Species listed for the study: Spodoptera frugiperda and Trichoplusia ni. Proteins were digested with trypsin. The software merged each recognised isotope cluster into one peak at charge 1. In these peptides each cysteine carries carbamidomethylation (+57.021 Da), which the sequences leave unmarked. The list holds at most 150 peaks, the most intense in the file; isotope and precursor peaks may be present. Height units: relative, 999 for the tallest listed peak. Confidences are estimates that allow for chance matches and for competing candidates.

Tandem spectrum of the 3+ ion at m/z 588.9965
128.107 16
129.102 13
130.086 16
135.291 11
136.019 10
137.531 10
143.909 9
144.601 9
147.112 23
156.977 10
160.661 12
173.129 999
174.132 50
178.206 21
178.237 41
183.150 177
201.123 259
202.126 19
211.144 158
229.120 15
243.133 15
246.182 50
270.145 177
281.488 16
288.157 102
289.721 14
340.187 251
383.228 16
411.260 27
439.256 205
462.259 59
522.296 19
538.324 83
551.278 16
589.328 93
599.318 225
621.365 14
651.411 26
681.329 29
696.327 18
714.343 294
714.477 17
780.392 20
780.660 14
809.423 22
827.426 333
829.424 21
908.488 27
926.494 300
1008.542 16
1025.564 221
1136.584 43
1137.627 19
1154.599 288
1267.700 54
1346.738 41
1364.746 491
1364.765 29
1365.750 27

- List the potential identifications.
  SISLPLEVVLN[Deamidated]HSEVK (0.99)

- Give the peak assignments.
    129.102 y1-H2O
  130.086 y1-NH3
  147.112 y1
  173.129 a2
  174.132 a2 M+1
  183.150 int LP-CO
  201.123 b2
  202.126 b2 M+1
  211.144 int LP
  229.120 int EV
  243.133 int LE
  246.182 y2
  270.145 b3-H2O
  288.157 b3
  340.187 int PLE
  383.228 b4-H2O
  411.260 int ISLP
  439.256 int PLEV
  462.259 y4
  538.324 int PLEVV
  599.318 y5
  651.411 int PLEVVL
  696.327 y6-H2O
  714.343 y6
  809.423 y7-H2O
  827.426 y7
  908.488 y8-H2O
  926.494 y8
  1008.542 y9-NH3
  1025.564 y9
  1136.584 y10-H2O
  1154.599 y10
  1267.700 y11
  1346.738 y12-H2O
  1364.746 y12
  1365.750 y12 M+1

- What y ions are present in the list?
  y1, y2, y4, y5, y6, y7, y8, y9, y10, y11 and y12.

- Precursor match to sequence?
  Calculation gives m/z 588.9962, hence an error of +0.4 ppm.

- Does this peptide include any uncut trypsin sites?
  There are none.

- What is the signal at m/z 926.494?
  That peak, m/z 926.494, is y8: the last 8 residues (VLNHSEVK), charge 1+.